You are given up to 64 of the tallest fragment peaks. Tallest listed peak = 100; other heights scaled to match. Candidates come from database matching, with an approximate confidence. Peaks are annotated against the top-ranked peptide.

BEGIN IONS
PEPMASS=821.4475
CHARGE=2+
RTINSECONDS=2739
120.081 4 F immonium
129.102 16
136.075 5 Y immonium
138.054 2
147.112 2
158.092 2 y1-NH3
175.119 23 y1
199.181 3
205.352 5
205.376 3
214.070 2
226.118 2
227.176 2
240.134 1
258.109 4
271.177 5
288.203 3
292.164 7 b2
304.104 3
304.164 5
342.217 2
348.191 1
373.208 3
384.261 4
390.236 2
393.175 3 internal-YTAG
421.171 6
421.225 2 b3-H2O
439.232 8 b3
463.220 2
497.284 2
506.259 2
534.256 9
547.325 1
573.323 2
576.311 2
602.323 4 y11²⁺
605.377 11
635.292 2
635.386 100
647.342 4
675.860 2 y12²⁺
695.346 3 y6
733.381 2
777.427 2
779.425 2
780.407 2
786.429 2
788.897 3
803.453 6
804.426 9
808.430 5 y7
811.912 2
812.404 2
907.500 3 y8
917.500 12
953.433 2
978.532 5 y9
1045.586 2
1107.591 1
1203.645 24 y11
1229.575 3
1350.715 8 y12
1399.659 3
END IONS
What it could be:
#1 YKFPQAVLYTAGQR | 90%
Modifications: none
Monoisotopic mass: 1640.8675 Da
Error: +7.9 ppm
Explained intensity: 28%
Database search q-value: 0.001
Residues whose order the peaks leave open: Y1-K2, P4-Q5, Y9-Q13

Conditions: Material from Maribacter sp. MAR_2009_72 was analysed. Conditions of this sample: strain: MAR_2009_72 (DSM 29384); material: cells; medium: HaHa_100V with 0.3 g/L casamino acids; treatment: galactose; dose: 2 g/L; time: harvest at OD600 0.25. Proteins were digested with trypsin. Instrument = Q Exactive HF; fragmentation = HCD.